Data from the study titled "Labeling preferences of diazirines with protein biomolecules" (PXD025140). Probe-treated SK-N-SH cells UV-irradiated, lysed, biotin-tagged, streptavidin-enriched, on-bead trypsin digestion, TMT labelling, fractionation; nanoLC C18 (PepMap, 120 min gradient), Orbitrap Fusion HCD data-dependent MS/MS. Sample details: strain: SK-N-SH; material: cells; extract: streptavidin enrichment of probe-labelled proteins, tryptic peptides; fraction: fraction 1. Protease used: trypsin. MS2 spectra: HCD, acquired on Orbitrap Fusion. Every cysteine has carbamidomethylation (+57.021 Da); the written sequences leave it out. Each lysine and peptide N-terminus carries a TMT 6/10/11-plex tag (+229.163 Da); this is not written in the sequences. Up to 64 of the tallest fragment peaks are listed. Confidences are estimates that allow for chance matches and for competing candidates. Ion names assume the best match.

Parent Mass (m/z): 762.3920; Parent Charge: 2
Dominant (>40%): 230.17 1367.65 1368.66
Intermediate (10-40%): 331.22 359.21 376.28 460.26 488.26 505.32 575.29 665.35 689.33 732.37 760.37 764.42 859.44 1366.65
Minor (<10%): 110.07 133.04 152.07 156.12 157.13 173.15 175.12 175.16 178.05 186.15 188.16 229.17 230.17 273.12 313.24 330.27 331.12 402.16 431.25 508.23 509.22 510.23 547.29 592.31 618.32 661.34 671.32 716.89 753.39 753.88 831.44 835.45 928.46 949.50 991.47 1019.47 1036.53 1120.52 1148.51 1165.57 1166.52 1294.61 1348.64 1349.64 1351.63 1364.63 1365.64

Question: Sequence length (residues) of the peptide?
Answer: A total of 9 residues.

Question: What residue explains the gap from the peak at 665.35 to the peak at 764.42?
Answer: They sit 99.07 apart, and that matches valine (V) (residue mass 99.07).

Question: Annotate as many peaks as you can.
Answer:
  133.04 imm(C(cam))
  230.17 cleaved tag
  273.12 int. SNA
  331.12 int. ESN
  331.22 a1
  359.21 b1
  376.28 y1
  402.16 int. ESNA
  460.26 a2
  488.26 b2
  505.32 y2
  547.29 a3
  575.29 b3
  661.34 a4
  665.35 y3
  671.32 b4-H2O
  689.33 b4
  732.37 a5
  753.39 p-H2O^2
  753.88 p-NH3^2
  760.37 b5
  764.42 y4
  831.44 a6
  835.45 y5
  859.44 b6
  949.50 y6
  991.47 a7
  1019.47 b7
  1036.53 y7
  1120.52 a8
  1148.51 b8
  1165.57 y8

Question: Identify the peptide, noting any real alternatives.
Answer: EESNAVCEK (high)

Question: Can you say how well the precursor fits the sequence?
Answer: Calc. m/z 762.3924, error -0.6 ppm.